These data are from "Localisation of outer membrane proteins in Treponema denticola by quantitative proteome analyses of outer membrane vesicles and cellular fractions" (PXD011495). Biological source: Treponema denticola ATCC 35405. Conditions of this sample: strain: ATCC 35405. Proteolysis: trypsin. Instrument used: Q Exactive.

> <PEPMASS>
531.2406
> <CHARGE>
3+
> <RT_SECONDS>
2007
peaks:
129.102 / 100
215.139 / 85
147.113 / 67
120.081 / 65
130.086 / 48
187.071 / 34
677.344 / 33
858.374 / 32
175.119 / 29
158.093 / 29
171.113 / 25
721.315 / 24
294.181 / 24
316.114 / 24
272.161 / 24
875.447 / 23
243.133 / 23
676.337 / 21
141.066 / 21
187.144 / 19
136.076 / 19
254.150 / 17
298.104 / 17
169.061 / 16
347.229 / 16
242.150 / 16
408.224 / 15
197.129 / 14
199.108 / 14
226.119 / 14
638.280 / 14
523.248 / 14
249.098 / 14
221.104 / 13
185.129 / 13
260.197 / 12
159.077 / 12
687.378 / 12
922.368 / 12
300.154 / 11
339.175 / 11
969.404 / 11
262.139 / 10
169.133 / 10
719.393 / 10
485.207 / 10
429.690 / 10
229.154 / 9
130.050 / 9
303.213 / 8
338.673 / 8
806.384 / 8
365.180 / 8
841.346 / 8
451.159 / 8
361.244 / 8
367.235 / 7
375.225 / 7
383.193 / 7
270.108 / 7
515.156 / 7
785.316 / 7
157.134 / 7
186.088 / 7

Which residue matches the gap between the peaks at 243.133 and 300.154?
Subtraction gives 57.021, which matches the residue mass of glycine (G) (57.021).

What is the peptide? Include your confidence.
IEGEIQHM(ox)DDNFK
Confidence in the match: 99%

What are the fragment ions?
147.113 = y1; 294.181 = y2; 408.224 = y3; 523.248 = y4; 638.280 = y5; 785.316 = y6; 922.368 = y7; 243.133 = b2; 300.154 = b3; 129.102 = y1-H2O; 130.086 = y1-NH3; 721.315 = y6-CH4SO; 858.374 = y7-CH4SO; 215.139 = a2; 272.161 = a3; 298.104 = internal EGE-H2O; 316.114 = internal EGE; 515.156 = internal HM(ox)DD; 120.081 = imm F

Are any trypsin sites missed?
No site was missed.

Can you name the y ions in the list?
y1, y2, y3, y4, y5, y6 and y7.

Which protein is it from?
Ornithine cyclodeaminase (arcB, Q73J22), residues 257 to 269.